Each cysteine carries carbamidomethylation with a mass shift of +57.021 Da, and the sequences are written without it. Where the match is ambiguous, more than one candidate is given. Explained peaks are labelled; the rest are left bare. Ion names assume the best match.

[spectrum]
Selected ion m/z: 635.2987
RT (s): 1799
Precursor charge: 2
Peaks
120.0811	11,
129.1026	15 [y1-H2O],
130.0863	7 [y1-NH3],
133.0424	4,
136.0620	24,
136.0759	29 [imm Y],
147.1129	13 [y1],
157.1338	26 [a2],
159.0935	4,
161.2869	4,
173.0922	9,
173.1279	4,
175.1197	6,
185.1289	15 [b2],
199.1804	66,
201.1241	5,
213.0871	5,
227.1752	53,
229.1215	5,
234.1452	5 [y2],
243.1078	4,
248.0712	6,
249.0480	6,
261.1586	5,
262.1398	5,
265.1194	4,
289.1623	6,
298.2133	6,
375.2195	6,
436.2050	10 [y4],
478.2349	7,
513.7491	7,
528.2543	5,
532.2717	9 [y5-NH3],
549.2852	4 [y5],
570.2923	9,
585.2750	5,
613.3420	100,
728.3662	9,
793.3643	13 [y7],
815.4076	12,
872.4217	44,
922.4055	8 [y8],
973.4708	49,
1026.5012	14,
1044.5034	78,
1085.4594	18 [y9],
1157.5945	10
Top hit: AIYEDEISDSK (0.99)
Mods: none
Monoisotopic mass: 1268.5772 Da
Matched intensity: 23%
Bonds covered: 7 of 10
Precursor neutral mass: 1268.583 Da
Peptide ends: one end was not made by the enzyme
Order taken from the database: A1-I2, D5-E6, S8-D9

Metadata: Sample details: organism: Turritopsis sp; material: cyst; treatment: mechanical injury. For digestion, trypsin was used. Instrument used: LTQ Orbitrap. Fragmentation used: HCD.